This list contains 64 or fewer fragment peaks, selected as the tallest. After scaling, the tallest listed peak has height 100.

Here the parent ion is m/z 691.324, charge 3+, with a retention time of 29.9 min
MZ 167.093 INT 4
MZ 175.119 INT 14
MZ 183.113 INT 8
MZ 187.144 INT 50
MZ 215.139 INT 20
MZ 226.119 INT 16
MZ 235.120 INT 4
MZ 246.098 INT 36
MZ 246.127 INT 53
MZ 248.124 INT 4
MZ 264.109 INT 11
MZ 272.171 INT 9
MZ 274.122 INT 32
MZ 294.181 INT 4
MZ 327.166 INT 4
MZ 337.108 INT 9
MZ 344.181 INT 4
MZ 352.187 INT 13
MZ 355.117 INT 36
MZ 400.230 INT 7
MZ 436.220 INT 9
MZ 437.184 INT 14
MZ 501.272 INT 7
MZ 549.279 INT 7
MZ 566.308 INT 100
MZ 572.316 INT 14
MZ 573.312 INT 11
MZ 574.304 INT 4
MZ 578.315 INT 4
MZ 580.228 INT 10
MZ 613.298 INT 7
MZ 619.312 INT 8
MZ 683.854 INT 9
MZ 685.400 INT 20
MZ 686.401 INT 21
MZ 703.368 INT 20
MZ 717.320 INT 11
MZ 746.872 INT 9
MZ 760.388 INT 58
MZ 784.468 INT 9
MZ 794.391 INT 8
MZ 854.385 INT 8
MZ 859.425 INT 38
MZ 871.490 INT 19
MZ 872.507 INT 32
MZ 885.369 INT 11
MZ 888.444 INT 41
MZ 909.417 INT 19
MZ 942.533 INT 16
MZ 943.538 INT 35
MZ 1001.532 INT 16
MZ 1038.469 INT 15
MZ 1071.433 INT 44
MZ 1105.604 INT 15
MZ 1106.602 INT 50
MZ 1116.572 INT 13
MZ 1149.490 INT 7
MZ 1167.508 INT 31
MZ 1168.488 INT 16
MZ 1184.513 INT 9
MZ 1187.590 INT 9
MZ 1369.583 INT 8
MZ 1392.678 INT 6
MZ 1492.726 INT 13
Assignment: GC(cam)HPQTGFADIQGHPFFR - 99%
Share of listed intensity explained: 44%; Bond coverage: 10 of 17; Protein match: Protein kinase C iota type (PRKCI, P41743); Protein's organism: Homo sapiens
Peak labels:
MZ 167.093 INT 4 "unknown"
MZ 175.119 INT 14 "y1"
MZ 183.113 INT 8 "unknown"
MZ 187.144 INT 50 "unknown"
MZ 215.139 INT 20 "unknown"
MZ 226.119 INT 16 "PQ internal"
MZ 235.120 INT 4 "HP internal"
MZ 246.098 INT 36 "unknown"
MZ 246.127 INT 53 "unknown"
MZ 248.124 INT 4 "unknown"
MZ 264.109 INT 11 "unknown"
MZ 272.171 INT 9 "unknown"
MZ 274.122 INT 32 "unknown"
MZ 294.181 INT 4 "unknown"
MZ 327.166 INT 4 "PQT internal"
MZ 337.108 INT 9 "b3-H2O"
MZ 344.181 INT 4 "unknown"
MZ 352.187 INT 13 "y5(2+)"
MZ 355.117 INT 36 "b3"
MZ 400.230 INT 7 "unknown"
MZ 436.220 INT 9 "y7-NH3(2+)"
MZ 437.184 INT 14 "unknown"
MZ 501.272 INT 7 "y8(2+)"
MZ 549.279 INT 7 "y4-NH3"
MZ 566.308 INT 100 "y4"
MZ 572.316 INT 14 "unknown"
MZ 573.312 INT 11 "unknown"
MZ 574.304 INT 4 "unknown"
MZ 578.315 INT 4 "unknown"
MZ 580.228 INT 10 "b5"
MZ 613.298 INT 7 "unknown"
MZ 619.312 INT 8 "unknown"
MZ 683.854 INT 9 "unknown"
MZ 685.400 INT 20 "unknown"
MZ 686.401 INT 21 "unknown"
MZ 703.368 INT 20 "y5"
MZ 717.320 INT 11 "unknown"
MZ 746.872 INT 9 "y13(2+)"
MZ 760.388 INT 58 "y6"
MZ 784.468 INT 9 "unknown"
MZ 794.391 INT 8 "unknown"
MZ 854.385 INT 8 "unknown"
MZ 859.425 INT 38 "y15(2+)"
MZ 871.490 INT 19 "unknown"
MZ 872.507 INT 32 "unknown"
MZ 885.369 INT 11 "b8"
MZ 888.444 INT 41 "y7"
MZ 909.417 INT 19 "unknown"
MZ 942.533 INT 16 "unknown"
MZ 943.538 INT 35 "unknown"
MZ 1001.532 INT 16 "y8"
MZ 1038.469 INT 15 "unknown"
MZ 1071.433 INT 44 "b10"
MZ 1105.604 INT 15 "unknown"
MZ 1106.602 INT 50 "unknown"
MZ 1116.572 INT 13 "y9"
MZ 1149.490 INT 7 "unknown"
MZ 1167.508 INT 31 "unknown"
MZ 1168.488 INT 16 "unknown"
MZ 1184.513 INT 9 "b11"
MZ 1187.590 INT 9 "y10"
MZ 1369.583 INT 8 "b13"
MZ 1392.678 INT 6 "unknown"
MZ 1492.726 INT 13 "y13"
Likely co-fragmented peptide: C(cam)LYASVLTAQPR (2+, m/z 689.86): 272.171 -> y2, 274.122 -> b2, 400.230 -> y3, 437.184 -> b3, 572.316 -> y5, 685.400 -> y6, 784.468 -> y7, 942.533 -> y9, 1105.604 -> y10

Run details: The origin of the sample is Homo sapiens. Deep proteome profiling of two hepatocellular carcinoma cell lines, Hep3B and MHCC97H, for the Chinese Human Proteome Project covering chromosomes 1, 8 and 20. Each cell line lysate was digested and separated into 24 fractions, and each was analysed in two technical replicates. Recorded for this sample: run type: fraction series; strain: Hep3B; material: cells; health: hepatocellular carcinoma; method: Q Exactive, data-dependent LC-MS/MS; fraction: fraction 13. Ions fragmented via HCD.